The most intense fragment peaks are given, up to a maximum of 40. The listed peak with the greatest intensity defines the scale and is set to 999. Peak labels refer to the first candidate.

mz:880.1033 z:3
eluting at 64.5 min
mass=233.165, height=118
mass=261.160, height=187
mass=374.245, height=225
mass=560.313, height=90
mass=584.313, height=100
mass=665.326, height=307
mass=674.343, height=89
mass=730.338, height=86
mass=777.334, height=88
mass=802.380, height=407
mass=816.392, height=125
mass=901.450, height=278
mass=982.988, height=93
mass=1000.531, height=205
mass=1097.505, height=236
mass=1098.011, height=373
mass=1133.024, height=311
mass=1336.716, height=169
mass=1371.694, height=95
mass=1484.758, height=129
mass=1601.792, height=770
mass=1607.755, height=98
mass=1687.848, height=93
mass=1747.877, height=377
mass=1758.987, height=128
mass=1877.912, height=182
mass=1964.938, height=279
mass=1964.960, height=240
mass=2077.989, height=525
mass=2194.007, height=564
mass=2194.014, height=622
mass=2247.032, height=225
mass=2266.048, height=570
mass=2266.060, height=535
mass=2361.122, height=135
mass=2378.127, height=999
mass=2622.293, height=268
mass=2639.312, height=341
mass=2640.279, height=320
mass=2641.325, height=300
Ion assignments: 233.17 a2, 261.16 b2, 374.25 b3, 560.31 b5, 665.33 y5, 674.34 b6, 802.38 y6, 901.45 y7, 982.99 y16++, 1000.53 y8, 1097.51 y18++, 1098.01 y18++ isotope, 1133.02 y19++, 1601.79 y13, 1877.91 y15, 1964.94 y16, 2194.01 y18, 2247.03 y19-H2O, 2361.12 y20-NH3, 2378.13 y20
Peptide matches:
1) FLLADNSEFPEDLFVVHTEYPR: 0.99
Mass error: +4.9 ppm
Matched intensity: 54%
From protein: Uncharacterized protein (D1631_12580, A0A3M7TKH7)
Protein's organism: Chryseobacterium nematophagum

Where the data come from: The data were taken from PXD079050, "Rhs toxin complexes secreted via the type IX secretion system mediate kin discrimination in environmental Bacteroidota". The material is from Chryseobacterium nematophagum. The sample: material: culture supernatant (secreted proteins); time: overnight culture; extract: TCA precipitation. The digestion used trypsin. Spectra were acquired on timsTOF HT.